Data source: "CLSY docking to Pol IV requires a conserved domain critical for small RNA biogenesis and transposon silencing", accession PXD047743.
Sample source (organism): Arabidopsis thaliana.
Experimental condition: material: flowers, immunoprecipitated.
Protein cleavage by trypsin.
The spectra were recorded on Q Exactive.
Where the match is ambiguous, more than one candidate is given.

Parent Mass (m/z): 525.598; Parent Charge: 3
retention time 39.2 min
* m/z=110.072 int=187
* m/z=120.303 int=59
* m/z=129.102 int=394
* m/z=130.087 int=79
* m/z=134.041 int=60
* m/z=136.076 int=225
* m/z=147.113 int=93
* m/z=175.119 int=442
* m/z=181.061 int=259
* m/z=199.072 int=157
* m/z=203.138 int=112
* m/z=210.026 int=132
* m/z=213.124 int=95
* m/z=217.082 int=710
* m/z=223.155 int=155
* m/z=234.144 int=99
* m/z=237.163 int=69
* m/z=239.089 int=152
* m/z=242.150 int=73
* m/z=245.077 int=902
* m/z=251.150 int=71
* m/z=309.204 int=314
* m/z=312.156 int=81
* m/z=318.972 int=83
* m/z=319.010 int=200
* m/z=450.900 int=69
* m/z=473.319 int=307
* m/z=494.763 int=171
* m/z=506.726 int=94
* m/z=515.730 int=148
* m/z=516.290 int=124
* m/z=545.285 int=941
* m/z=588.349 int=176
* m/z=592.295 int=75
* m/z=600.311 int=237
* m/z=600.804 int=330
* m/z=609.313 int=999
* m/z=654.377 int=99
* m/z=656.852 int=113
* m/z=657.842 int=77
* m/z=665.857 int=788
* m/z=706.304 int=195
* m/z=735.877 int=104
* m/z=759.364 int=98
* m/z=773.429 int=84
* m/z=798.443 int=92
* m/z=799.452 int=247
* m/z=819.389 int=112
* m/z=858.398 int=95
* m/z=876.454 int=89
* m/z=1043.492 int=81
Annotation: y1 = 175.12, a2 = 217.08, y4++ = 237.16, internal LQ = 242.15, b2 = 245.08, y4 = 473.32, y8++ = 494.76, y9++ = 545.29, y5 = 588.35, y10-H2O++ = 600.31, y10-NH3++ = 600.80, y10++ = 609.31, y11-H2O++ = 656.85, y11++ = 665.86
Proposed peptides:
* DELQTERDN(+0.98)GIKR 99%
Modifications: deamidation on N9 | Calculated monoisotopic mass: 1573.7696 Da | Cleavages seen: 7 of 12 | Measured neutral mass: 1573.772 Da | Stretches of unproven order: D1-E2, E6-D8, G10-K12